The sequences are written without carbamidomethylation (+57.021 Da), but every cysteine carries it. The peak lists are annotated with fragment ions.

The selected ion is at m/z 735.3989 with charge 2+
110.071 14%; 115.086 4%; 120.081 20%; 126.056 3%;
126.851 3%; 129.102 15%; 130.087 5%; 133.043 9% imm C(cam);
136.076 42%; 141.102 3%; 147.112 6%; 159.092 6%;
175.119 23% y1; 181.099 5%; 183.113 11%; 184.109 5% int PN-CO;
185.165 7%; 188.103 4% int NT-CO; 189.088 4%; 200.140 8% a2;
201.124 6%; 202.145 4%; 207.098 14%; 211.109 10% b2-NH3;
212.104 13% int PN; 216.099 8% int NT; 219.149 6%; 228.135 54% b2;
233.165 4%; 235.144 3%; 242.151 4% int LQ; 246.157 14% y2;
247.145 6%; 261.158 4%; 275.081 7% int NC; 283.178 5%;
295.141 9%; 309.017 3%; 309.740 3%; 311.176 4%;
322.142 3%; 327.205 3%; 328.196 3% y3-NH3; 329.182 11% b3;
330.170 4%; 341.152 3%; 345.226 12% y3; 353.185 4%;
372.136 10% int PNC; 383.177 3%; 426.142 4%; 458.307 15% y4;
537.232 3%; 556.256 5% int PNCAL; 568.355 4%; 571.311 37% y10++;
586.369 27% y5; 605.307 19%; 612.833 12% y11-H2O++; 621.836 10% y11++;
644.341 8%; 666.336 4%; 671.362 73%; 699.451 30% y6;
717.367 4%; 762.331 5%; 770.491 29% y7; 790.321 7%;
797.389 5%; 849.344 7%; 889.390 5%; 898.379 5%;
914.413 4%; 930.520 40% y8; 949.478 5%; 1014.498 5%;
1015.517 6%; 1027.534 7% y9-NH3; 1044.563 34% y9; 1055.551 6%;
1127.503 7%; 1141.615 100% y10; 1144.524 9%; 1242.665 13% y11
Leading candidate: LNTPNCALQIVAR (near certain, 99%)
Calculated mass: 1468.7820 Da; Intensity explained: 56%; Bonds covered: 11 of 12; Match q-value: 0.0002; From protein: Stromal cell-derived factor 1 (CXCL12, P48061); Taxon: Homo sapiens; Stretches of unproven order: L1-N2

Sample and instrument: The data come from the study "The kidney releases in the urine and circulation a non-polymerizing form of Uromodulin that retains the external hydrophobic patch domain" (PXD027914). The sample originates from Homo sapiens. Immunoprecipitation with anti-THP+EHP antibody; urea denaturation, TCEP reduction, chloroacetamide alkylation, PNGase F deglycosylation, trypsin/LysC or chymotrypsin digestion, C18 cleanup; Orbitrap Fusion Lumos (CID or EThcD) or Exploris 480 with FAIMS. Sample details: material: urine; method: Orbitrap Exploris 480, FAIMS 3 compensation voltages, 180 min gradient. Protease for the digest: trypsin. The peptide ions were fragmented by HCD.